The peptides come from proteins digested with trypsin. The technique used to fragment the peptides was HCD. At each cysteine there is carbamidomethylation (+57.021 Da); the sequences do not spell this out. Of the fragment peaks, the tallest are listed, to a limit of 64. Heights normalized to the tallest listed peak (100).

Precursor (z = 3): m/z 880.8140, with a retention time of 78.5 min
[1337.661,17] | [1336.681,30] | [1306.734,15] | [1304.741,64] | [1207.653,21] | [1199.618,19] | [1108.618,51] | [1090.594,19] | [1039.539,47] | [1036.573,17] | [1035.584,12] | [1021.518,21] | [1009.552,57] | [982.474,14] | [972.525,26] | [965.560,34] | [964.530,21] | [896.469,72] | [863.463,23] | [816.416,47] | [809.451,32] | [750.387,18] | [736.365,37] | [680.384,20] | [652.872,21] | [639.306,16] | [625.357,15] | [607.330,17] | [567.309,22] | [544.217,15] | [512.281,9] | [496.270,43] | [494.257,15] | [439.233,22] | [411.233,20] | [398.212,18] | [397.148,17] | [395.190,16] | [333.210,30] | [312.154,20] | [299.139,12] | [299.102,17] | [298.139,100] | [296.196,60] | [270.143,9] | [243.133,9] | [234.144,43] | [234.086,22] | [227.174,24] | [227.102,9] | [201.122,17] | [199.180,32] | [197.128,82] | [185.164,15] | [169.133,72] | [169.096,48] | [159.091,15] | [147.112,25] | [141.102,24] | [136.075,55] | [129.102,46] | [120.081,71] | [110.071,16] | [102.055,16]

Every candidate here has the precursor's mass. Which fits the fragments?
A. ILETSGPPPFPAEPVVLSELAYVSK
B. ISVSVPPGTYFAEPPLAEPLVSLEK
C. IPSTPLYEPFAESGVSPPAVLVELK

Best fit: A
Matched ions (b and y): 13 for A, 2 for B and 2 for C.

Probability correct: 99%
Marked peaks:
- 102.055: E immonium
- 120.081: F immonium
- 129.102: y1-H2O+
- 136.075: Y immonium
- 141.102: internal PA-CO
- 147.112: y1+
- 169.096: internal PA
- 169.133: internal PV-CO
- 197.128: internal PV
- 199.180: a2+
- 201.122: internal LS
- 227.102: internal EP
- 227.174: b2+
- 234.144: y2+
- 243.133: internal LE
- 296.196: internal PVV
- 298.139: internal PAE
- 333.210: y3+
- 395.190: internal PAEP
- 439.233: internal PPPF
- 494.257: internal PAEPV
- 496.270: y4+
- 567.309: y5+
- 625.357: internal PVVLSE
- 652.872: y12++
- 896.469: y8+
- 1009.552: y9+
- 1021.518: b10-H2O+
- 1039.539: b10+
- 1090.594: y10-H2O+
- 1108.618: y10+
- 1304.741: y12+
- 1336.681: b13+